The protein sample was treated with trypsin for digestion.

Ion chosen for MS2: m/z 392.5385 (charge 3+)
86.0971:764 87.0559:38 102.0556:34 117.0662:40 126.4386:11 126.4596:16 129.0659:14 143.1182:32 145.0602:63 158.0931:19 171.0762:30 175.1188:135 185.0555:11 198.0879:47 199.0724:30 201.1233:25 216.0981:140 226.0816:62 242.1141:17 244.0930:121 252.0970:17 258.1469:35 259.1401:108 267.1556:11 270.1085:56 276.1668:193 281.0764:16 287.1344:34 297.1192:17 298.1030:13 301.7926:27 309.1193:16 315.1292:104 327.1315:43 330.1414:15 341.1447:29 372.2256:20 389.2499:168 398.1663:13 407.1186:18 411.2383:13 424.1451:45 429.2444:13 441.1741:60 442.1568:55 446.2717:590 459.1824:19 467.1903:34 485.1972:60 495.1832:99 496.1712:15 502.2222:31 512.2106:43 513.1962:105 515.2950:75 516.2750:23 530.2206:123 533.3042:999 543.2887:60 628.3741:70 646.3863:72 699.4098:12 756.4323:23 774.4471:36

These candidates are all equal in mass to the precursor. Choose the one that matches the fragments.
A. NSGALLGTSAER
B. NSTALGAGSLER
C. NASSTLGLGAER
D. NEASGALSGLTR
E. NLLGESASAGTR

Best fit: D
Matched b and y ion counts: 2 for A, 1 for B, 1 for C, 12 for D and 2 for E.

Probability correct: 99%
Ions assigned: {"Imm-L/I": 86.0971, "a1": 87.0559, "Imm-E": 102.0556, "int. SG-28": 117.0662, "int. GA": 129.0659, "int. SG": 145.0602, "y1-17": 158.0931, "y1": 175.1188, "int. LS": 201.1233, "a2": 216.0981, "b2-18": 226.0816, "b2": 244.0930, "y5-18^2": 258.1469, "y2-17": 259.1401, "y5^2": 267.1556, "y2": 276.1668, "a3": 287.1344, "b3-18": 297.1192, "b3-17": 298.1030, "b3": 315.1292, "y3-17": 372.2256, "y3": 389.2499, "y4-17": 429.2444, "b5-18": 441.1741, "b5-17": 442.1568, "y4": 446.2717, "b5": 459.1824, "a6": 502.2222, "b6-18": 512.2106, "b6-17": 513.1962, "y5-18": 515.2950, "y5-17": 516.2750, "b6": 530.2206, "y5": 533.3042, "y6-18": 628.3741, "y6": 646.3863, "y7-18": 699.4098, "y8-18": 756.4323, "y8": 774.4471}